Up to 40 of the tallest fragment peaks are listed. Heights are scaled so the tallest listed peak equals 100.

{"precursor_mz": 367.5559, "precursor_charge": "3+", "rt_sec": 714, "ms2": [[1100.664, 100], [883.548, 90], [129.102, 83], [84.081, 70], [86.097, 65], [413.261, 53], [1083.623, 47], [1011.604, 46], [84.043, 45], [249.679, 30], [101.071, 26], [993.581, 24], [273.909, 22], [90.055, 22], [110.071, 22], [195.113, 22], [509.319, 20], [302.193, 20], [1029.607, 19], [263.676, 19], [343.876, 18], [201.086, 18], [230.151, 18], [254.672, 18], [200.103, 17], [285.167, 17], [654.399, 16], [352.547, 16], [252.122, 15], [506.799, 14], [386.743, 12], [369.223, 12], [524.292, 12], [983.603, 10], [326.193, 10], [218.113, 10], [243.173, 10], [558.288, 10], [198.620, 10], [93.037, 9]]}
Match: RQKLQTKQA (confidence 99%)
Calculated monoisotopic mass: 1099.6462 Da
Precursor mass error: -0.3 ppm
Explained intensity: 57%
Cleavages seen: 6 of 8
From protein: Probable rRNA-processing protein EBP2 (EBNA1BP2, Q99848)
Species: Homo sapiens
Observed mass: 1099.646 Da
Ion assignments: {"883.548": "b7", "84.081": "imm(K-NH3)", "86.097": "imm(L/I)", "413.261": "b3", "1011.604": "b8", "84.043": "imm(Q-NH3)", "101.071": "imm(Q)", "993.581": "b8-H2O", "90.055": "y1", "509.319": "b4-NH3", "263.676": "b4^2+", "201.086": "y2-NH3", "230.151": "internal-TK", "254.672": "b4-H2O^2+", "200.103": "y2-H2O", "285.167": "b2", "654.399": "b5", "369.223": "b6-H2O^2+", "983.603": "a8", "218.113": "y2", "558.288": "y5-NH3", "198.620": "b3-NH3^2+"}

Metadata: Organism(s): Homo sapiens. The sample: extract: MHC class I immunoprecipitated peptides. No enzymatic digestion preceded the measurement of these peptides. Data acquired on orbitrap.